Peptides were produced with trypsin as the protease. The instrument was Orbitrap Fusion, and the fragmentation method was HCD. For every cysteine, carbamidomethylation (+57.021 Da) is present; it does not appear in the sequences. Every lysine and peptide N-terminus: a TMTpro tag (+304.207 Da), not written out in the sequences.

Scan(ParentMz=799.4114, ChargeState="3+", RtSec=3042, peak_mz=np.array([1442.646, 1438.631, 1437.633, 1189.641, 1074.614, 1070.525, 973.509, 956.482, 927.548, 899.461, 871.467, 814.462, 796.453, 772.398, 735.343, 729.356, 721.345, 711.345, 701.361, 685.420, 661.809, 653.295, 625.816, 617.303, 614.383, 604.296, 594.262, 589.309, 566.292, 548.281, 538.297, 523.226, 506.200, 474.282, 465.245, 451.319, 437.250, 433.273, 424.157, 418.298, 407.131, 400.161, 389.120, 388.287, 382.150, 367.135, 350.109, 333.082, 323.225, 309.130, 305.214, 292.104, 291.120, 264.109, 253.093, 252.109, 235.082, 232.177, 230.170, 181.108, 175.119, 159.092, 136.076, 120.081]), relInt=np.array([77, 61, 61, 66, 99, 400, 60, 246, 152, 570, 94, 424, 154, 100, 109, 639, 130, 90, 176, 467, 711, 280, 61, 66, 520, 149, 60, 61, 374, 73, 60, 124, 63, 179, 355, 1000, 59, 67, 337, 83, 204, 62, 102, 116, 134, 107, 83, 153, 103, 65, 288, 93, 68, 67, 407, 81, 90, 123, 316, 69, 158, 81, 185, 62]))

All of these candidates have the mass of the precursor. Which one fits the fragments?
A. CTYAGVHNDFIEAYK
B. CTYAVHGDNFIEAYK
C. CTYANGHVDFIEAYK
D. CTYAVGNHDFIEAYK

D, which is CTYAVGNHDFIEAYK.

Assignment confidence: confident, 99%
Matched peaks:
451.32	y1
614.38	y2
685.42	y3
814.46	y4
927.55	y5
1074.61	y6
1189.64	y7
465.25	b1
566.29	b2
729.36	b3
899.46	b5
956.48	b6
1070.53	b7
604.30	b8 2+
661.81	b9 2+
735.34	b10 2+
796.45	y4-H2O
548.28	b2-H2O
711.35	b3-H2O
653.30	b9-NH3 2+
437.25	a1
538.30	a2
701.36	a3
871.47	a5
252.11	internal NH
253.09	internal HD
309.13	internal GNH
367.14	internal NHD
400.16	internal HDF
424.16	internal GNHD
120.08	immonium F
136.08	immonium Y
305.21	tag ion